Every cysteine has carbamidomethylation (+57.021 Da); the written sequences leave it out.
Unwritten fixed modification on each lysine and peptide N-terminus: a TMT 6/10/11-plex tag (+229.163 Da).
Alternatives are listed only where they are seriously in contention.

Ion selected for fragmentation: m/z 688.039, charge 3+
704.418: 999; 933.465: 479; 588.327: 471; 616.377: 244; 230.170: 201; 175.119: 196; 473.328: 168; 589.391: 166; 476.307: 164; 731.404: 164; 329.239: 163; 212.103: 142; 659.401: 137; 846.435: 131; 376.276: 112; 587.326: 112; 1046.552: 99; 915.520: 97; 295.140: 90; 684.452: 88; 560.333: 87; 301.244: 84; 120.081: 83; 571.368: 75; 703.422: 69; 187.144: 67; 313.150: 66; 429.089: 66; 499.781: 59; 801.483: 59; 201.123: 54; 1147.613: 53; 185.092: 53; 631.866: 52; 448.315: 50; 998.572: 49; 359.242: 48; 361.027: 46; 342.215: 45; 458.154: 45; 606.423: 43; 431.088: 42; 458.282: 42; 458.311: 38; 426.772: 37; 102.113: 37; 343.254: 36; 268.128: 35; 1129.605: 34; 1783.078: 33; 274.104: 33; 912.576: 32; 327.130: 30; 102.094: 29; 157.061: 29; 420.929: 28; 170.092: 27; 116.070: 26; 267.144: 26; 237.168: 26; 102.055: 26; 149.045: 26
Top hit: VFLDPNTLSDDGTVALR, 99%
Formula: C88[13C]4H149N22[15N]O30
Intensity explained: 61%
Bonds covered: 13 of 16
Source protein: Prolyl endopeptidase (Prep, O70196)
Protein positions: 112-128
Organism: Rattus norvegicus
Peak assignments:
120.081 imm(F)
175.119 y1
201.123 internal LS
212.103 internal PN
230.170 whole tag
274.104 internal DGT
295.140 internal PNT-H2O
301.244 a1
313.150 internal PNT
327.130 internal DPN
329.239 b1
342.215 y3-NH3
359.242 y3
448.315 a2
458.311 y4
476.307 b2
589.391 b3
616.377 y6
704.418 b4
731.404 y7
846.435 y8
915.520 b6
933.465 y9
1046.552 y10

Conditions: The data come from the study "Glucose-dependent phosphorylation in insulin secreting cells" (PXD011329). The sample was prepared from Rattus norvegicus. Recorded for this sample: strain: INS-1E; material: cell lysate; medium: Krebs-Ringer bicarbonate HEPES buffer; multiplexed conditions: high glucose 16.7 mM and low glucose 2.5 mM at 5, 30 and 60 min. Digestion of the proteins employed trypsin. The mass spectrometer was LTQ Orbitrap Elite.